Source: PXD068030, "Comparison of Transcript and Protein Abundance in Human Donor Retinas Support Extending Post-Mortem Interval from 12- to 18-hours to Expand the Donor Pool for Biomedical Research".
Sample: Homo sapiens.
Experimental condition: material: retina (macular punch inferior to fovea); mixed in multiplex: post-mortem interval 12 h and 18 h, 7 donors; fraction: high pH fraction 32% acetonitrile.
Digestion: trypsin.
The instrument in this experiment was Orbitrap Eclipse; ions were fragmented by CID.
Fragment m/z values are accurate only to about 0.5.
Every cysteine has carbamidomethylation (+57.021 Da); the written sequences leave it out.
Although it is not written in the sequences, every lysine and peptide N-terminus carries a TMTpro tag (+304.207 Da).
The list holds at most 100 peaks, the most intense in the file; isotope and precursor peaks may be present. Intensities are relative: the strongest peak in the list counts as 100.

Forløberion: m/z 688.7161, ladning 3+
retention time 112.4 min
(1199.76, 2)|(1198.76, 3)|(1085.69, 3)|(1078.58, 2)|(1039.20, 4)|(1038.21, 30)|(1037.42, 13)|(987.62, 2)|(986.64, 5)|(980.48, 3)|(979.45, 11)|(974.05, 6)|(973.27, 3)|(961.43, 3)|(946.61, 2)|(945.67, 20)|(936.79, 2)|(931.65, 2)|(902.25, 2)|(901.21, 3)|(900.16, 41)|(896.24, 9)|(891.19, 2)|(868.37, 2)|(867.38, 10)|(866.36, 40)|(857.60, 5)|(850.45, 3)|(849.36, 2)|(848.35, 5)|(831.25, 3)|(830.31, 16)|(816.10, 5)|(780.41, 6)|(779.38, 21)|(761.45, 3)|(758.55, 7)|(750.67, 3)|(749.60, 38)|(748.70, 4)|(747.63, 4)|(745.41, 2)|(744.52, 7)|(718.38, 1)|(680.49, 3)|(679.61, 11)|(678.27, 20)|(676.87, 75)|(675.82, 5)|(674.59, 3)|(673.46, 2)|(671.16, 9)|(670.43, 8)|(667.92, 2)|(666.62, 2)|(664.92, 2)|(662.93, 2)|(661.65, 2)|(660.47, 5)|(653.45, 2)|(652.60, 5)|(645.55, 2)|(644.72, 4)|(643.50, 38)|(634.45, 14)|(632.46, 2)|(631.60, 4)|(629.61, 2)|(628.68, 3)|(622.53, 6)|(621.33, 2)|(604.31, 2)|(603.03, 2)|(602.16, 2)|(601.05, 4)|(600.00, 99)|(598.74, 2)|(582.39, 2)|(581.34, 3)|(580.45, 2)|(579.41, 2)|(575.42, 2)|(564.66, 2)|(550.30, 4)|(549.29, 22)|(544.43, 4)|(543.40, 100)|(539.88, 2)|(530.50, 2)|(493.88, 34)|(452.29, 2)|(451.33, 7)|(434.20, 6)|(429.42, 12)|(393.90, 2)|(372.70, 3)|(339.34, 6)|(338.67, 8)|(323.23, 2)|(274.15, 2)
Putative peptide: ILAAAIEVLSTEDCVR - 99%
Modifications: only the fixed ones
Formula: C83[13C]7H155N21[15N]2O29S
Precursor error: +0.4 ppm
Share of listed intensity explained: 58%
Backbone bonds with an ion: 11 of 15
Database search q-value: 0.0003
Protein match: Probable proline--tRNA ligase, mitochondrial (PARS2, Q7L3T8)
Position in protein: 347-362
Protein's organism: Homo sapiens
What each peak is:
ion	m/z
y3+	434.20
y4+	549.29
y5+	678.27
y6+	779.38
y7+	866.36
y8+	979.45
y9+	1078.58
y9++	539.88
b5+	744.52
b6+	857.60
b6++	429.42
b7+	986.64
b7++	493.88
b8+	1085.69
b8++	543.40
b9+	1198.76
b9++	600.00
b10++	643.50
b14++	896.24
b15++	945.67
y7-H2O+	848.35
b10-H2O++	634.45
b12-H2O++	749.60
y4+ iso1	550.30
b5+ iso1	745.41
y6+ iso1	780.41
y7-H2O+ iso1	849.36
y7+ iso1	867.38
y8+ iso1	980.48
b7+ iso1	987.62
b9+ iso1	1199.76